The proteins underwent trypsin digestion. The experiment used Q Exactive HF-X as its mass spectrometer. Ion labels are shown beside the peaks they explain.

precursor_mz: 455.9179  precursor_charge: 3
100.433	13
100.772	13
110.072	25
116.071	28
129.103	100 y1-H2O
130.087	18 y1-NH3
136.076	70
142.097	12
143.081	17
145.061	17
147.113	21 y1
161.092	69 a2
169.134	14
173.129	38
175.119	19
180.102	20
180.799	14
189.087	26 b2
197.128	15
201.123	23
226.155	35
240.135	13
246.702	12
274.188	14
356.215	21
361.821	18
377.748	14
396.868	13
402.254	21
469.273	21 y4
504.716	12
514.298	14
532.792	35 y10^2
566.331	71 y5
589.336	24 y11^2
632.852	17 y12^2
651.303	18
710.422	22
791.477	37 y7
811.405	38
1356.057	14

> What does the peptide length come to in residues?
Peptide length = 13 residues.

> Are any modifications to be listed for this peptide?
No modification to report.

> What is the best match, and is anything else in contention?
- TSLSGEPKPPPQK, firm

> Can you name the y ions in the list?
y1, y4, y5, y7, y10, y11 and y12.

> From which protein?
3-hydroxyacyl-thioester dehydratase X (htdX, O53664, Mycobacterium tuberculosis), residues 151 to 163.

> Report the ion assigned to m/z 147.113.
The annotation at m/z 147.113 is y1, which stands for the last residue (K), charge 1+.

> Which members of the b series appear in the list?
b2.